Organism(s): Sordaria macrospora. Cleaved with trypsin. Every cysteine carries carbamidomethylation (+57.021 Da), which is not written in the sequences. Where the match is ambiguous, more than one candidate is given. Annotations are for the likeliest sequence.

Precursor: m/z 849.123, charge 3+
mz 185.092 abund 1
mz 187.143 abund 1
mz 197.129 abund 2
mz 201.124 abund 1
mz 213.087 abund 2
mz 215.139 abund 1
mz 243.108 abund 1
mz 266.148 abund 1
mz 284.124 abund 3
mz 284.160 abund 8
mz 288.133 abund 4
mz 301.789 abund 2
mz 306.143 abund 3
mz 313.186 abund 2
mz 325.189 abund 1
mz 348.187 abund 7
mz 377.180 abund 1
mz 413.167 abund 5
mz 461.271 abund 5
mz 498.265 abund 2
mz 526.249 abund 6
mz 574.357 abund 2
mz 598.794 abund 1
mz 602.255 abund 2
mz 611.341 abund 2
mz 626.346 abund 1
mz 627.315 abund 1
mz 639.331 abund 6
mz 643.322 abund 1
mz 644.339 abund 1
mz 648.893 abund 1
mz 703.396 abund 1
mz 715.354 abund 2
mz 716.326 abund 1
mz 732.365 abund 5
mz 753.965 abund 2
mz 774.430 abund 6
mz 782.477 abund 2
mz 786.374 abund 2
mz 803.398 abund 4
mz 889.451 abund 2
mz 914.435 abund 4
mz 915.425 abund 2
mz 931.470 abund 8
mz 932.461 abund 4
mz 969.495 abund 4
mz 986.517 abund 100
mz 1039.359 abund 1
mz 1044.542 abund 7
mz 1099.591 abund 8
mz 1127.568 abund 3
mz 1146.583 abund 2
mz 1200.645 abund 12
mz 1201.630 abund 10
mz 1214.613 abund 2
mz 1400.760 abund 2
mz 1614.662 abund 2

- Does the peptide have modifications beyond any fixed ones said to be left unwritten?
  The answer is no.

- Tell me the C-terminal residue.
  Lysine, symbol K.

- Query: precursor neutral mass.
  2544.347 Da, obtained as 3 × (m/z − 1.00728).

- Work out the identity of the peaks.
    185.092 internal PD-CO
  187.143 internal LT-CO
  197.129 internal LT-H2O
  201.124 internal SI
  213.087 internal PD
  215.139 internal LT
  243.108 internal NQ
  284.124 internal PDA
  288.133 b3-H2O
  306.143 b3
  313.186 internal QLA
  348.187 y3
  377.180 b4
  413.167 internal PDAE
  461.271 y4
  526.249 internal PDAEL
  574.357 y5
  602.255 b6-NH3
  639.331 internal PDAELL
  703.396 y6
  732.365 b7
  774.430 y7
  786.374 b8-NH3
  803.398 b8
  889.451 y8
  914.435 b9-NH3
  931.470 b9
  969.495 y9-NH3
  986.517 y9
  1044.542 b10
  1099.591 y10
  1127.568 b11-H2O
  1200.645 y11
  1214.613 b12-H2O
  1400.760 y13

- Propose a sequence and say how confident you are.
  1. ASFANQLAQLTSITLPDAELLSNK (0.99)

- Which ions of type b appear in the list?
  b3, b4, b7, b8, b9 and b10.

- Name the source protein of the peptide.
  Uncharacterized protein (SMACR_04893, A0A8S8ZGA0), residues 395 to 418.

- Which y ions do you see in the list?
  y3, y4, y5, y6, y7, y8, y9, y10, y11 and y13.

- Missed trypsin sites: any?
  No.